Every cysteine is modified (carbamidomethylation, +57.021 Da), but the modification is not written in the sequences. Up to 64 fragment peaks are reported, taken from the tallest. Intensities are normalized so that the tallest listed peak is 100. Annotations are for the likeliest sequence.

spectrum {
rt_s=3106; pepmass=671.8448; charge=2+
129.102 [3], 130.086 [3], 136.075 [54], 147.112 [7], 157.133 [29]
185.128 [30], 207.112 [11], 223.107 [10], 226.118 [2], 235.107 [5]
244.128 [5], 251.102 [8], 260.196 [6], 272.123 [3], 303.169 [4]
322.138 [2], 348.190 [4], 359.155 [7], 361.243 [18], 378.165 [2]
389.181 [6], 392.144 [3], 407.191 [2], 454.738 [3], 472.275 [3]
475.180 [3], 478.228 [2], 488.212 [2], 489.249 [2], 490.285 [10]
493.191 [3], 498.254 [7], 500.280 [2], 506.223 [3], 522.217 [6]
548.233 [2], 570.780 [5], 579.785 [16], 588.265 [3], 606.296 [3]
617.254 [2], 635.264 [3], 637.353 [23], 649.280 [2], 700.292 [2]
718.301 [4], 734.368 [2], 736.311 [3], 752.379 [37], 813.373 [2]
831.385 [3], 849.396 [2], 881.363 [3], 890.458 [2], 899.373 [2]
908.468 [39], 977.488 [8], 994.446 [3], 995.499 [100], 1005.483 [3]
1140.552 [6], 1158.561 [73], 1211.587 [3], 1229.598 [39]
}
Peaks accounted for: [(129.102, "y1-H2O"), (130.086, "y1-NH3"), (136.075, "imm. Y"), (147.112, "y1"), (157.133, "a2"), (185.128, "b2"), (207.112, "int. AY-CO"), (223.107, "int. YS-CO"), (226.118, "int. SK[Formyl]-H2O"), (235.107, "int. AY"), (244.128, "int. SK[Formyl]"), (251.102, "int. YS"), (260.196, "y2"), (272.123, "int. K[Formyl]D"), (322.138, "int. AYS"), (348.190, "b3"), (359.155, "int. SK[Formyl]D"), (361.243, "y3"), (378.165, "int. FET"), (389.181, "int. YSK[Formyl]-H2O"), (392.144, "int. DFE"), (407.191, "int. YSK[Formyl]"), (454.738, "y7 2+"), (472.275, "y4-H2O"), (478.228, "int. AYSK[Formyl]"), (489.249, "y8-H2O 2+"), (490.285, "y4"), (493.191, "int. DFET"), (498.254, "y8 2+"), (506.223, "int. SK[Formyl]DF"), (522.217, "int. YSK[Formyl]D"), (548.233, "int. K[Formyl]DFE"), (570.780, "y9-H2O 2+"), (579.785, "y9 2+"), (606.296, "y10-H2O 2+"), (637.353, "y5"), (734.368, "y6-H2O"), (752.379, "y6"), (890.458, "y7-H2O"), (908.468, "y7"), (977.488, "y8-H2O"), (995.499, "y8"), (1140.552, "y9-H2O"), (1158.561, "y9"), (1211.587, "y10-H2O"), (1229.598, "y10")]
Top candidate: IAYSK[Formyl]DFETLK
Conf.: probable, 90%
Next best: none close
PTMs: formylation on K5 | Error: -4.9 ppm | Share of listed intensity explained: 93% | From protein: Glutathione S-transferase class-mu 26 kDa isozyme (P08515) | Protein positions: 109-119 | Organism: Schistosoma japonicum | Order taken from the database: none

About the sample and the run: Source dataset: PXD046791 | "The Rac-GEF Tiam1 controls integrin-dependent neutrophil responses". Sample origin: Mus musculus. Experimental condition: material: neutrophils; treatment: fMLP; bait GST-Rac1-G15A; extract: GST-Rac1-G15A pull-down, high-pH reversed-phase fractions. For digestion, trypsin was used. Run on Orbitrap Fusion Lumos, fragmented with HCD.